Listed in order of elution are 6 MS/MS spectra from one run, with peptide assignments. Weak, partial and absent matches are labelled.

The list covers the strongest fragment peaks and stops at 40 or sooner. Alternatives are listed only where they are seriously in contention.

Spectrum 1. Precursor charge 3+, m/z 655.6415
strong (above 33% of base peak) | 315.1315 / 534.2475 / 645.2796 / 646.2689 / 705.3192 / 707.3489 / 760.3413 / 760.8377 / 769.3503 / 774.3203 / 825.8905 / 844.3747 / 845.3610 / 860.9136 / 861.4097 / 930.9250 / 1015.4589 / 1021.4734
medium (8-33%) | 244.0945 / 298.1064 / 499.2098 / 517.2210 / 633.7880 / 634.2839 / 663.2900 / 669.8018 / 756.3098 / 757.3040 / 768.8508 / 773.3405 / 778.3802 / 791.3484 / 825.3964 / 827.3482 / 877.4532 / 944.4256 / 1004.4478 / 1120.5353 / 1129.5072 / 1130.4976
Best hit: not identified
Precursor neutral mass: 1963.903 Da

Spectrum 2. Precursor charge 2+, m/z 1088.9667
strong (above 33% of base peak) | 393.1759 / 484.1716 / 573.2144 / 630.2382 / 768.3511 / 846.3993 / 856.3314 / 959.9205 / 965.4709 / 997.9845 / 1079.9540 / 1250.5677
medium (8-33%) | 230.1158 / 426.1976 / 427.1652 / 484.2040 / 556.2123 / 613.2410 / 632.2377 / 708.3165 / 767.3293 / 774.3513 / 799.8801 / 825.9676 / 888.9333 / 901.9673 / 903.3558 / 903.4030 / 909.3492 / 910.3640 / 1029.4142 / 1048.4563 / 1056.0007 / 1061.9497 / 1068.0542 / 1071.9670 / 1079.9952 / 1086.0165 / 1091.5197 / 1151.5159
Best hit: EEN[Deamidated]QAGPEATTSDPQDLDMK, likely, 70%; alternatively EENQ[Deamidated]AGPEATTSDPQDLDMK, unlikely, 15%; alternatively something else, unlikely, 15%
Precursor neutral mass: 2175.919 Da
Annotation, taking the likeliest candidate: 393.18 y3 +DMK, 846.40 y7, 1048.46 y9 +SD, 1250.57 y11 +TT, 774.35 y14 2+ +PEA, 959.92 y18 2+, 573.21 b5, 630.24 b6 +G, 856.33 b8 +PE, 484.17 b4-H2O, 909.35 b9-H2O, 1079.95 precursor-H2O 2+

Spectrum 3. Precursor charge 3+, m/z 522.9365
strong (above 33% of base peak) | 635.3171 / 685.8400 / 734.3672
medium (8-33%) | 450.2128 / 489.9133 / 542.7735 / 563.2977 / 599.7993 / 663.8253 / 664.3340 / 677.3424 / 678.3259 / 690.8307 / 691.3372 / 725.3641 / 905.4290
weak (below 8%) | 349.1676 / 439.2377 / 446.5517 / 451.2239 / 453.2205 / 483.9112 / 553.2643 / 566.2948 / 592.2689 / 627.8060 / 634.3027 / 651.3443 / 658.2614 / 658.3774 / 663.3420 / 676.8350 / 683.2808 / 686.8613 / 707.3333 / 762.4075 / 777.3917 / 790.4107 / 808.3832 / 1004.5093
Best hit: none found
Precursor neutral mass: 1565.788 Da

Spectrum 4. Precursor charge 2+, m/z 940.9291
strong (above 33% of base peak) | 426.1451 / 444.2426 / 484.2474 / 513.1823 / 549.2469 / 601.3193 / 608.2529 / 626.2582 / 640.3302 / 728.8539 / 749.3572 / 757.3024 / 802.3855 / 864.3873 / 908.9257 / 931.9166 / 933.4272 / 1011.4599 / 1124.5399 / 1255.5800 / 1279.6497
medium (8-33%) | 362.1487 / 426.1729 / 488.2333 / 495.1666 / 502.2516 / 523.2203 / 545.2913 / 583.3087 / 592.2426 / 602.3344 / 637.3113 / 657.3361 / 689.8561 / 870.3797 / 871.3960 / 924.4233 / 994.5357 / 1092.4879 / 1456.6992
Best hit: [Formyl]-MHESLMLFDSIC[Propionamide]NNK, probable, 85%; alternatively something else, unlikely, 15%
Chemical formula: C79H125N21O26S3 | Precursor neutral mass: 1879.844 Da | Order taken from the database: M1-E3, S10-I11, C12-K15
Annotation: 549.25 y4, 749.36 y6 +SI, 864.39 y7 +D, 1011.46 y8 +F, 1124.54 y9 +L, 1255.58 y10 +M, 426.15 b3 +[Formyl]-MHE, 513.18 b4 +S, 626.26 b5 +L, 757.30 b6 +M, 870.38 b7 +L, 495.17 b4-H2O, 608.25 b5-H2O, 931.92 precursor-H2O 2+

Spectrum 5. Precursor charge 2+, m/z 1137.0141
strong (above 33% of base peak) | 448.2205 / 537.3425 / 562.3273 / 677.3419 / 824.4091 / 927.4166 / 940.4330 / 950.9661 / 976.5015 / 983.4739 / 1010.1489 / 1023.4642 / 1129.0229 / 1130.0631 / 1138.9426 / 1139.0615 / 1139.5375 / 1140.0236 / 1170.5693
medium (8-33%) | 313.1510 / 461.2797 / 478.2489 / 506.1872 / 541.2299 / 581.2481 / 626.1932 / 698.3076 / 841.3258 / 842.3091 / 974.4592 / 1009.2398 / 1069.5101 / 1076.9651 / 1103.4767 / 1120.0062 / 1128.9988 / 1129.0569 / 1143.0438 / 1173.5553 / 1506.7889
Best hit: DLNSQADS[Formyl]LMTSSAFDTSQVK, unlikely, 30%; alternatively something else, likely, 70%
Precursor neutral mass: 2272.014 Da
Annotation: 461.28 y4, 562.33 y5 +T, 677.34 y6 +D, 824.41 y7 +F, 1069.51 y10 +SSA, 1170.57 y11 +T, 1103.48 b10, 541.23 b5-NH3, 841.33 b8-H2O, 842.31 b8-NH3

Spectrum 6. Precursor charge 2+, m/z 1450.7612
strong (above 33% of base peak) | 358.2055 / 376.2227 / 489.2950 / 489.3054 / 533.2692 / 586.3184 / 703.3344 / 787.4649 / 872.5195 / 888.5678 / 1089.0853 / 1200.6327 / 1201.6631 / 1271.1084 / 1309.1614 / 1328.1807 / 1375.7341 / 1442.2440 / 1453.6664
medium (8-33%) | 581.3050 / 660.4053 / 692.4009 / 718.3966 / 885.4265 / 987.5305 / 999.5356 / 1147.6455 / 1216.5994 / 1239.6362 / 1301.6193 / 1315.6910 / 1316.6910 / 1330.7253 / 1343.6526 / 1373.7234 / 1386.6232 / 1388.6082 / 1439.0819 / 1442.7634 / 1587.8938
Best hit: LLGFGSALLDNVDPN[Deamidated]PENFVGAGIIQTK, possible, 50%; alternatively LLGFGSALLDN[Deamidated]VDPNPENFVGAGIIQTK, unlikely, 20%; alternatively LLGFGSALLDNVDPNPENFVGAGIIQTK picked at isotope +1, unlikely, 10%; alternatively something else, unlikely, 20%
Precursor neutral mass: 2899.508 Da
Annotation, taking the likeliest candidate: 376.22 y3 +QTK, 489.31 y4 +I, 787.46 y8, 1147.65 y11 +NFV, 1373.72 y13 +PE, 1309.16 y25 2+, 872.52 b9, 1315.69 b13, 358.21 y3-H2O, 1442.24 precursor-NH3 2+, 1316.69 b13 isotope

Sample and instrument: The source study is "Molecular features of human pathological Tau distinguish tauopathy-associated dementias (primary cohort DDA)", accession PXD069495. Species of origin: Homo sapiens. Protease used: trypsin. Spectra were acquired on timsTOF Pro.